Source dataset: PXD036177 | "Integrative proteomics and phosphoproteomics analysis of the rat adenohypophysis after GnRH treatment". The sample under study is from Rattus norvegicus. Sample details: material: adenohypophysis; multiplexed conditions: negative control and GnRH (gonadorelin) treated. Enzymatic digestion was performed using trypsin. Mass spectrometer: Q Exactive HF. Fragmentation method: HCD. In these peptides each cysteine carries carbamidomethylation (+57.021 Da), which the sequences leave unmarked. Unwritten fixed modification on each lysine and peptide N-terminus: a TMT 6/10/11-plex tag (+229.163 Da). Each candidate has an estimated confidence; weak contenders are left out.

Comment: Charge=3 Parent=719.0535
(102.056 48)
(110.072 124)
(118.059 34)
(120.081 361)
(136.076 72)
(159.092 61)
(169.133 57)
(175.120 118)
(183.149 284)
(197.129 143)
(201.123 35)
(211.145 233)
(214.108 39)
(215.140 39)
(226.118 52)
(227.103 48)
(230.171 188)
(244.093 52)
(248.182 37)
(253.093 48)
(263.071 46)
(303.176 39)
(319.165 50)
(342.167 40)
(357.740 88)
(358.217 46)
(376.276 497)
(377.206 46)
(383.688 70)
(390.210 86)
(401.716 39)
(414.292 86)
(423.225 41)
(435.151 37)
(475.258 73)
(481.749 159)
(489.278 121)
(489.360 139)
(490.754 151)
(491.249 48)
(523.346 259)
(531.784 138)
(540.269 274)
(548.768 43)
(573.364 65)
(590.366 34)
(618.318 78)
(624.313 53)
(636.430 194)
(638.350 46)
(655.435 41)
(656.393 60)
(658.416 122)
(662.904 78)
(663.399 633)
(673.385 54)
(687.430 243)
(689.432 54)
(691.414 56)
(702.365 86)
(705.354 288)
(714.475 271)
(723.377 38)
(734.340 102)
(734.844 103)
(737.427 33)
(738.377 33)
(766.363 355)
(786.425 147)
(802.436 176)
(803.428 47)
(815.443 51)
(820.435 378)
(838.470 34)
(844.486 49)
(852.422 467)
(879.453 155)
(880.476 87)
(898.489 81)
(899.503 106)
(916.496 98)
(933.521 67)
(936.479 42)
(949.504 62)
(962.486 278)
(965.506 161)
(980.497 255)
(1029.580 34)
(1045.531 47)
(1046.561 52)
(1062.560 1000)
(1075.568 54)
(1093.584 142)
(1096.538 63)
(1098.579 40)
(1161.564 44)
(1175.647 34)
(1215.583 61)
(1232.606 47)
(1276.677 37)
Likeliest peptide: M(ox)YPELTLPLFSEVSQR (99%)
Modified residues: oxidation on M1 | Calculated mass: 2154.1234 Da | Precursor mass error: +7.1 ppm | Matched intensity: 41% | Bond coverage: 14 of 15 | Precursor neutral mass: 2154.139 Da | Order not fixed by the main ion series: P3-E4
Assignments: imm(E) at 102.06 | imm(F) at 120.08 | imm(Y) at 136.08 | y1 at 175.12 | tag ion at 230.17 | y2 at 303.18 | b1 at 377.21 | y3 at 390.21 | y4 at 489.28 | y9^2 at 531.78 | b2 at 540.27 | y5 at 618.32 | b4-CH4SO at 702.37 | y6 at 705.35 | b4 at 766.36 | y7 at 852.42 | b5 at 879.45 | b6-CH4SO at 916.50 | b6-H2O at 962.49 | y8 at 965.51 | b6 at 980.50 | b7-CH4SO at 1029.58 | y9-NH3 at 1045.53 | y9 at 1062.56 | b7-H2O at 1075.57 | b7 at 1093.58 | y10 at 1175.65